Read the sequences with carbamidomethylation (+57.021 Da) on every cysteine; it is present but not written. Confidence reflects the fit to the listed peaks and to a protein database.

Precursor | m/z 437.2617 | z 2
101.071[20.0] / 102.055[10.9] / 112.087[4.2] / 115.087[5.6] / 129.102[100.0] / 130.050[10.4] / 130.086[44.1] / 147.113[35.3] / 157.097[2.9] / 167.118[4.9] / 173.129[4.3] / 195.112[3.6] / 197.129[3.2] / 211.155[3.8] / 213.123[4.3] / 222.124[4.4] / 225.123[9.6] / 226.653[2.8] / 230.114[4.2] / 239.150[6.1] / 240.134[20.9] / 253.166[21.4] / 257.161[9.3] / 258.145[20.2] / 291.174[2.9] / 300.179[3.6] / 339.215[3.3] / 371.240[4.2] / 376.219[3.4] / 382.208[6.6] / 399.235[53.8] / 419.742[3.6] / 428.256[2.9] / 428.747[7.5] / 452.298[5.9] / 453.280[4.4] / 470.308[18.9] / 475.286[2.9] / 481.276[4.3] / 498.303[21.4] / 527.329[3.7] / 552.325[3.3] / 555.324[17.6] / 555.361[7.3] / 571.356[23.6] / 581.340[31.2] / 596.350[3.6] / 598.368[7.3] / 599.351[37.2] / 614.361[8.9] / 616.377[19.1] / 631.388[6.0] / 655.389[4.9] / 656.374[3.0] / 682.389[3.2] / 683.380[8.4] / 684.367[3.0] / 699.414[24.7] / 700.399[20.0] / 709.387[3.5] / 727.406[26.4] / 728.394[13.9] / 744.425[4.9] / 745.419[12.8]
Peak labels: 147.113 (y(1) +K), 376.219 (y(3) +TQ), 475.286 (y(4) +V), 631.388 (y(5) +R), 130.050 (b(1) +[+42.0106]-S), 399.235 (b(3) +IR), 498.303 (b(4) +V), 599.351 (b(5) +T), 300.179 (b(5)^2), 727.406 (b(6) +Q), 129.102 (y(1)-H2O), 130.086 (y(1)-NH3), 257.161 (y(2)-H2O), 258.145 (y(2)-NH3), 614.361 (y(5)-NH3), 225.123 (b(2)-H2O), 382.208 (b(3)-NH3), 481.276 (b(4)-NH3), 581.340 (b(5)-H2O), 291.174 (b(5)-H2O^2), 102.055 (a(1)), 371.240 (a(3)), 470.308 (a(4)), 571.356 (a(5)), 699.414 (a(6)), 428.256 (p-H2O^2), 428.747 (p-NH3^2), 230.114 (internal TQ), 101.071 (imm. Q), 112.087 (imm. R-NH3)
Best hit: [+42.0106]-SIRVTQK
Conf.: confident
Mods: acetylation on the N-terminus
Theoretical neutral mass: 872.5080 Da
Explained intensity: 70%
Bonds covered: 6 of 6
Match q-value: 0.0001

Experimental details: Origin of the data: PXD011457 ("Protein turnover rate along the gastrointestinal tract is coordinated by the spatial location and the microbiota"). The material is from Mus musculus. Recorded for this sample: fraction: SAX fraction pH 11. The protein sample was treated with trypsin for digestion. The data were collected using HCD fragmentation.